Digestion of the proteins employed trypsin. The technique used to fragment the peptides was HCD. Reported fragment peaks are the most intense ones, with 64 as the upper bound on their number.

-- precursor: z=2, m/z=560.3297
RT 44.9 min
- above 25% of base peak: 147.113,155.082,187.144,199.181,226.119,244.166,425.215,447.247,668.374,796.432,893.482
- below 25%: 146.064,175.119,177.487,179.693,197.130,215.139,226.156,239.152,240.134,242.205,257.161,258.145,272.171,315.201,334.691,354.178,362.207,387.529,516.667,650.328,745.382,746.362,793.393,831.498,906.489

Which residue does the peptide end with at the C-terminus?
Lysine, i.e. K.

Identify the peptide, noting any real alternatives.
LLPGAPQQAPK (prob. 99%)

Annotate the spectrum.
147.113 y1 | 155.082 int(PG) | 199.181 a2 | 226.119 int(PQ) | 226.156 y2-H2O | 244.166 y2 | 315.201 y3 | 334.691 y6++ | 354.178 int(PQQ) | 425.215 int(APQQ) | 447.247 y9++ | 668.374 y6 | 796.432 y8 | 893.482 y9

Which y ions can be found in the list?
y1, y2, y3, y6, y8 and y9.